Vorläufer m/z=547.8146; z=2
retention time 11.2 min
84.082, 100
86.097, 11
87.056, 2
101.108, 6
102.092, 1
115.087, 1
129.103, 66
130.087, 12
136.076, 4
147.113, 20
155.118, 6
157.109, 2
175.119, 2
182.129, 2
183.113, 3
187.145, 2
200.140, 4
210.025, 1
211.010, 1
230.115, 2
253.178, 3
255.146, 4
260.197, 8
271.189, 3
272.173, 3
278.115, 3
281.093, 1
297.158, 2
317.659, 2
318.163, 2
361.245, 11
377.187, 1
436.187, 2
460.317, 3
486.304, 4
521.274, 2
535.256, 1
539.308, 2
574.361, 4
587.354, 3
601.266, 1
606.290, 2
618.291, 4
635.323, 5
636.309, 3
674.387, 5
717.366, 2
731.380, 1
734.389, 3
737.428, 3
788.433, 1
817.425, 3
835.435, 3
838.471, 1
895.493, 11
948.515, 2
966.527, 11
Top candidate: KAGTYNVTLK [near certain]
Precursor mass error: +1.4 ppm
Intensity explained: 84%
Backbone bonds with an ion: 9 of 9
Neutral mass: 1093.615 Da
Identified fragments: y1 147.113 | y2 260.197 | y3 361.245 | y4 460.317 | y5 574.361 | y6 737.428 | y7 838.471 | y8 895.493 | y9 966.527 | b2 200.140 | b5 521.274 | b6 635.323 | b6^2+ 318.163 | b7 734.389 | b8 835.435 | b9 948.515 | y1-H2O 129.103 | y1-NH3 130.087 | b2-H2O 182.129 | b2-NH3 183.113 | b6-NH3 618.291 | b7-NH3 717.366 | b8-H2O 817.425 | a1 101.108 | parent-NH3^2+ 539.308 | int AGT 230.115 | int YNV 377.187 | int GTYN 436.187 | imm(K-NH3) 84.082 | imm(L/I) 86.097 | imm(N) 87.056 | imm(Y) 136.076

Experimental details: Proteins were subjected to digestion with trypsin. Data were collected with HCD fragmentation on Q Exactive HF.